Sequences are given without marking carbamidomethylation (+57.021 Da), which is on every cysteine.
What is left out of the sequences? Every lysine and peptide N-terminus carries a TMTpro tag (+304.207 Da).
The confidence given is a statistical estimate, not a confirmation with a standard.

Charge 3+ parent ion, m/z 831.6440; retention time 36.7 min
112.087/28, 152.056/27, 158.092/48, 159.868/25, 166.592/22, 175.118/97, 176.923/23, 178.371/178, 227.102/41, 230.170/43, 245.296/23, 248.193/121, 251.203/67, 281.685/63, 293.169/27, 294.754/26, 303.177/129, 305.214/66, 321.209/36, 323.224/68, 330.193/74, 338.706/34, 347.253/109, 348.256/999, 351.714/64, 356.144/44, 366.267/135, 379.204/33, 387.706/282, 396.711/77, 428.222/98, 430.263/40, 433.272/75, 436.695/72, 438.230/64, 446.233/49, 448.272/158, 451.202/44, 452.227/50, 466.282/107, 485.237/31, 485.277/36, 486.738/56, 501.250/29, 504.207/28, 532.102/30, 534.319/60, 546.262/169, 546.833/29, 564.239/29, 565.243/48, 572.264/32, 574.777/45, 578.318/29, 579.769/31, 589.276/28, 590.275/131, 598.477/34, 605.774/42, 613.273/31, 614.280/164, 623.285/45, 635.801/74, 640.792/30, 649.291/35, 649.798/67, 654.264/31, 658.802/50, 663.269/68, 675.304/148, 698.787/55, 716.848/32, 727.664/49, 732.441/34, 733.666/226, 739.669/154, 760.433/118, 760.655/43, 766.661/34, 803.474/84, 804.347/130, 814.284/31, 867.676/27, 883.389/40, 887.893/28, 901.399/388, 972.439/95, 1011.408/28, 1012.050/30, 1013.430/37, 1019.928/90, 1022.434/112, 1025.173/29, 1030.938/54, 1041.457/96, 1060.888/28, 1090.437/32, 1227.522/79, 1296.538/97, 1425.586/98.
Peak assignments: Imm-R-NH3 (112.087); y(1)-NH3 (158.092); y(1) (175.118); y(3) (303.177); cleaved tag (305.214); b(3)-H3PO4++ (330.193); internal PEE (356.144); b(4)-H3PO4++ (387.706); b(4)++ (436.695); y(9)++ (451.202); b(5)-H3PO4++ (452.227); y(6) (546.262); b(7)-H3PO4++ (564.239); y(7) (675.304); y(8) (804.347); y(9)-H2O (883.389); y(9) (901.399); y(10) (972.439); y(11)-H3PO4 (1041.457); y(13)-H3PO4 (1227.522)
Sequence: RES[+79.9663]DES[+79.9663]GES[+79.9663]APEEGGEGAR
Estimated probability: 0.98
Elemental formula: C82[13C]7H145N26[15N]2O49P3; Mass error: -0.1 ppm; Intensity explained: 27%; Bond coverage: 8 of 18; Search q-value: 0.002; Protein match: Autophagy-related protein 9A (Atg9a, Q68FE2); Residues: 733-751; Species: Mus musculus; Order taken from the database: R1-D4, E5-S9, G14-E16, G17-A18

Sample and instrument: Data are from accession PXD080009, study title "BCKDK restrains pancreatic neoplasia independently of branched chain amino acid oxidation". Organism of origin: Mus musculus. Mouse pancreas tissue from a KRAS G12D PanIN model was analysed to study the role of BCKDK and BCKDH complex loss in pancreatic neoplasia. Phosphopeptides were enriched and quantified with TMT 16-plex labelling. The sample: material: pancreas tissue; extract: phosphopeptide enrichment (Fe-NTA). For digestion, trypsin was used. Mass spectrometer Orbitrap Fusion Lumos, fragmentation HCD.